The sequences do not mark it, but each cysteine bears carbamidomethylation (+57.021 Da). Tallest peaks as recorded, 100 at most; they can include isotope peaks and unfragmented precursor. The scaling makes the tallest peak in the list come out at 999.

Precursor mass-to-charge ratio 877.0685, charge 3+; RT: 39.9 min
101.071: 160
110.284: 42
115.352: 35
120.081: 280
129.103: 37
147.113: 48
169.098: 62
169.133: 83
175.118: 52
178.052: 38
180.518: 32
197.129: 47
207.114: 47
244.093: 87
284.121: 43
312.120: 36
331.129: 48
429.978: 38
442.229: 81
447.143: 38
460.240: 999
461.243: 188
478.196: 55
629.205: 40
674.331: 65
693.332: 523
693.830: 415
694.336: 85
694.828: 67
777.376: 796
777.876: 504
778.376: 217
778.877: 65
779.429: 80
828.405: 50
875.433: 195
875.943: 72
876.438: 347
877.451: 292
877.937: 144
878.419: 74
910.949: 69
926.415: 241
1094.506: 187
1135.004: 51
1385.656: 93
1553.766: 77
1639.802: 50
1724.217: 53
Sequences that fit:
  FSQDTDDAPVPAPAGDQKDVDPSEK	highly likely
Elemental formula: C111H169N29O45 | Monoisotopic mass: 2628.1827 Da | Matched intensity: 71% | Source protein: Nucleobindin-1 (NUCB1, A0ABI8A8I7) | Location: 441-465 | Species: Felis catus | Stretches of unproven order: F1-D4, T5-D7, P9-V10, P11-A12, P13-D19, V20-D21, P22-E24
Ions assigned: y4 at 460.240, y15++ at 777.376, y13++ at 693.332, y15++ M+1 at 777.876, y13++ M+1 at 693.830, imm. F at 120.081, y15++ M+2 at 778.376, y17++ at 875.433, y4 M+1 at 461.243, imm. Q at 101.071, y13 at 1385.656, int(QD) at 244.093, y13++ M+2 at 694.336, int(PV-CO) at 169.133, y4-H2O at 442.229, y15 at 1553.766, y18++ at 910.949, y15++ M+3 at 778.877, y6 at 674.331, int(AP) at 169.098, b4 at 478.196, y1 at 147.113, a2 at 207.114, int(PV) at 197.129, y1-H2O at 129.103

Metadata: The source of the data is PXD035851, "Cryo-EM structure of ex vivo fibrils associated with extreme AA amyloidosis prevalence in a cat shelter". Sample source (organism): Felis catus. AA amyloid fibrils were extracted post-mortem from the kidney of a domestic short hair cat that died of renal failure in a shelter with high AA amyloidosis prevalence. The fibril extract was analysed by cryo-EM for structure and by LC-MS/MS to identify the fibril protein (serum amyloid A). There is a single proteomics run and no comparison groups. Conditions of this sample: strain: domestic short hair; material: kidney; health: AA amyloidosis with renal failure; setting: animal shelter. The enzyme used for digestion was trypsin. The mass spectrometer used was Q Exactive, with HCD as the fragmentation method.